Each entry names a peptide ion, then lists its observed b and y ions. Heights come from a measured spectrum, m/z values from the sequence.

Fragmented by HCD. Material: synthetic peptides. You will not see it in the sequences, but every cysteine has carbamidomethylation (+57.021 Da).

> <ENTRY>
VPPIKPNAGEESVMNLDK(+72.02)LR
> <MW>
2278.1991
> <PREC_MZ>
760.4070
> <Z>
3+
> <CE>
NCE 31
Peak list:
175.119   50% = y1
197.128   87% = b2
288.203   20% = y2
294.181   7% = b3
358.719   3% = y5^2
407.265   3% = b4
409.250   3% = b8^2
415.740   4% = y6^2
481.260   8% = y7^2
488.319   25% = y3
502.282   9% = b10^2
535.360   1% = b5
566.803   11% = b11^2
574.311   1% = y9^2
603.346   51% = y4
610.320   35% = b12^2
703.353   1% = y11^2
716.430   42% = y5
725.374   7% = b14^2
731.864   1% = y12^2
767.383   4% = y13^2
782.395   4% = b15^2
817.493   2% = b8
824.404   1% = y14^2
830.473   75% = y6
872.930   12% = y15^2
936.978   13% = y16^2
961.514   100% = y7
1003.557   12% = b10
1042.046   61% = y18^2
1060.582   15% = y8
1090.573   8% = y19^2
1132.600   6% = b11
1147.614   16% = y9
1219.632   9% = b12
1276.657   6% = y10
1318.700   5% = b13
1462.721   3% = y12
1533.758   2% = y13
1647.801   1% = y14
1744.853   19% = y15

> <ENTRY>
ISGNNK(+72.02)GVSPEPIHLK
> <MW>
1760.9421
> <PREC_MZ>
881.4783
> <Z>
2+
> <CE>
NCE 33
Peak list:
147.113   11% = y1
201.123   11% = b2
258.145   5% = b3
260.197   12% = y2
372.188   14% = b4
397.256   56% = y3
486.231   25% = b5
607.393   84% = y5
686.347   9% = b6
736.435   6% = y6
743.368   5% = b7
824.936   7% = y15^2
833.488   63% = y7
842.437   5% = b8
920.520   92% = y8
1019.588   20% = y9
1076.610   100% = y10
1155.564   3% = b11
1276.726   22% = y11
1390.769   8% = y12

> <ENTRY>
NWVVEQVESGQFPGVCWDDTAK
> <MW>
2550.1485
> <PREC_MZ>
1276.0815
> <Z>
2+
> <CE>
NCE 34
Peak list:
147.113   13% = y1
301.130   79% = b2
319.198   9% = y3
400.198   97% = b3
434.225   14% = y4
499.266   19% = b4
549.251   10% = y5
628.309   7% = b5
735.331   17% = y6
855.436   12% = b7
895.361   38% = y7
1148.504   100% = y10
1295.573   23% = y11
1480.653   8% = y13

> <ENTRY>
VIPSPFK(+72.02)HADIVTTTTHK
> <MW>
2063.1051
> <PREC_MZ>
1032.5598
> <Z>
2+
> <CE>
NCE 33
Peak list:
147.113   2% = y1
213.160   11% = b2
284.172   23% = y2
310.213   1% = b3
385.219   11% = y3
486.267   8% = y4
582.806   3% = b10^2
587.315   7% = y5
612.323   5% = y11^2
688.362   15% = y6
712.381   9% = y12^2
785.915   5% = y13^2
787.431   9% = y7
834.441   74% = y14^2
841.482   2% = b7
877.957   14% = y15^2
900.515   12% = y8
926.484   100% = y16^2
978.541   2% = b8
983.026   6% = y17^2
1015.542   18% = y9
1049.578   2% = b9
1086.579   30% = y10
1164.605   14% = b10
1223.638   46% = y11
1277.689   4% = b11
1376.757   3% = b12
1423.754   12% = y12
1570.822   5% = y13
1667.875   11% = y14
1754.907   5% = y15
1851.960   13% = y16

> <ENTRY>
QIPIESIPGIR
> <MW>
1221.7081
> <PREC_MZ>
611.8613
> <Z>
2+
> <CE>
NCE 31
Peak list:
175.119   12% = y1
242.150   20% = b2
288.203   2% = y2
339.203   3% = b3
345.224   2% = y3
442.277   37% = y4
442.764   2% = y8^2
491.290   24% = y9^2
547.832   1% = y10^2
555.361   6% = y5
642.393   24% = y6
668.361   1% = b6
771.436   44% = y7
781.445   1% = b7
884.520   12% = y8
981.573   100% = y9
1094.657   1% = y10

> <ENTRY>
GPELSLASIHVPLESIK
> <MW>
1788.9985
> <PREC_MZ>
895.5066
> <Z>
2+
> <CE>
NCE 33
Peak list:
147.113   40% = y1
155.081   21% = b2
260.197   10% = y2
284.124   40% = b3
347.229   11% = y3
397.208   16% = b4
476.271   7% = y4
484.240   8% = b5
597.324   5% = b6
686.408   100% = y6
697.406   9% = y13^2
753.948   7% = y14^2
785.477   21% = y7
922.536   30% = y8
1005.536   17% = b10
1035.620   11% = y9
1104.605   26% = b11
1122.652   33% = y10
1193.689   30% = y11
1306.773   14% = y12
1393.805   24% = y13

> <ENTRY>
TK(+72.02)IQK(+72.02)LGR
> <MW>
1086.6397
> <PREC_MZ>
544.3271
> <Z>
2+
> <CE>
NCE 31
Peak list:
175.119   20% = y1
232.140   19% = y2
272.160   5% = b4^2
302.171   67% = b2
337.203   7% = y5^2
345.224   16% = y3
393.745   2% = y6^2
415.255   13% = b3
493.803   8% = y7^2
543.314   3% = b4
673.399   59% = y5
743.430   3% = b5
786.483   100% = y6
856.514   1% = b6
986.599   3% = y7

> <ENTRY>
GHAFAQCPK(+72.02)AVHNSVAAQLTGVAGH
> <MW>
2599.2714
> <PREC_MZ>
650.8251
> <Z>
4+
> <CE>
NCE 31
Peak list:
156.077   91% = y1
192.106   4% = y4^2
195.088   42% = b2
213.098   69% = y2
266.125   37% = b3
271.140   18% = y6^2
284.135   65% = y3
306.648   8% = b6^2
327.682   4% = y7^2
357.168   9% = b9^3
383.204   25% = y4
413.193   14% = b4
440.225   80% = y5
484.230   21% = b5
511.271   2% = y16^3
535.248   2% = b9^2
541.273   100% = y6
606.962   7% = b17^3
610.327   2% = y18^3
612.289   40% = b6
654.357   42% = y7
663.671   29% = y19^3
688.830   10% = b12^2
706.357   3% = y20^3
740.032   5% = b21^3
745.852   4% = b13^2
766.402   7% = y16^2
772.320   4% = b7
782.416   7% = y8
789.368   10% = b14^2
838.902   2% = b15^2
866.460   2% = y17^2
909.939   1% = b17^2
914.987   4% = y18^2
1023.558   1% = y11
1140.526   17% = b10
1168.084   1% = y22^2
1223.108   1% = b24^2

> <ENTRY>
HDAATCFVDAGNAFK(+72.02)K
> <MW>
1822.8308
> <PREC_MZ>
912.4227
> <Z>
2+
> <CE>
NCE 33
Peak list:
147.113   17% = y1
253.093   100% = b2
324.130   37% = b3
347.229   62% = y2
395.167   35% = b4
494.297   28% = y3
496.215   14% = b5
565.334   18% = y4
664.819   3% = y11^2
679.377   7% = y5
736.399   22% = y6
807.436   35% = y7
922.463   30% = y8
1021.531   17% = y9
1145.468   9% = b11
1168.600   12% = y10

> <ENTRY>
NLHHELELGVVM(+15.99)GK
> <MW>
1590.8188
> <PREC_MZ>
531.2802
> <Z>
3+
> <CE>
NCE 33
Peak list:
147.113   27% = y1
204.134   34% = y2
228.134   15% = b2
316.151   40% = b5^2
351.170   52% = y3
365.193   18% = b3
372.693   31% = b6^2
437.214   60% = b7^2
450.238   59% = y4
493.756   7% = b8^2
502.252   21% = b4
522.267   12% = b9^2
549.307   23% = y5
606.328   100% = y6
631.295   64% = b5
682.853   7% = y12^2
719.412   30% = y7
744.379   33% = b6
848.455   13% = y8
873.421   57% = b7
1043.527   7% = b9
1090.581   6% = y10